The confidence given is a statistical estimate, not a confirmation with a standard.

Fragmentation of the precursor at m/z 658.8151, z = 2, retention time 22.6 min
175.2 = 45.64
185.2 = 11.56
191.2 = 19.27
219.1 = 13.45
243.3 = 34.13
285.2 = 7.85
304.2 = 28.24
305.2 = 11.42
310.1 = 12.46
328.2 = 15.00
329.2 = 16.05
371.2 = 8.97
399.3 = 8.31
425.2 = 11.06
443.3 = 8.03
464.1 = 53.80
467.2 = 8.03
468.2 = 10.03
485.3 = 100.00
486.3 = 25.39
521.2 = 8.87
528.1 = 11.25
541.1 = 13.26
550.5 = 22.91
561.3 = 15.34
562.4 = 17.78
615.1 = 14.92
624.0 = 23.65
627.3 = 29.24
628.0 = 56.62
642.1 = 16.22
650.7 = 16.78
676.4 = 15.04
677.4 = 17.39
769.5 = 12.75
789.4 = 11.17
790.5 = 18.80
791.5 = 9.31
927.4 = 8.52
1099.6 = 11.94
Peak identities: 175.2: y1, 191.2: a2, 219.1: b2, 304.2: y2, 464.1: y7(2+), 561.3: y4, 676.4: y5, 789.4: y6
Leading candidate: AFGDHLDKEER
Match probability: 0.99
Alternative assignments: -
Elemental formula: C56H85N17O20
Calculated mass: 1315.6157 Da
Bonds covered: 7 of 10
Precursor neutral mass: 1315.616 Da

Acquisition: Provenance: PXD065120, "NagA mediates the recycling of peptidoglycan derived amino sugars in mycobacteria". Taxon: Mycolicibacterium smegmatis. Sample details: material: whole cells; medium: Middlebrook 7H9; time: mid-exponential phase (OD600 0.8); genotype: wild type. Digestion was done with trypsin. The mass spectrometer used for acquisition was Orbitrap Fusion. Expect fragment mass errors of up to 0.5 m/z.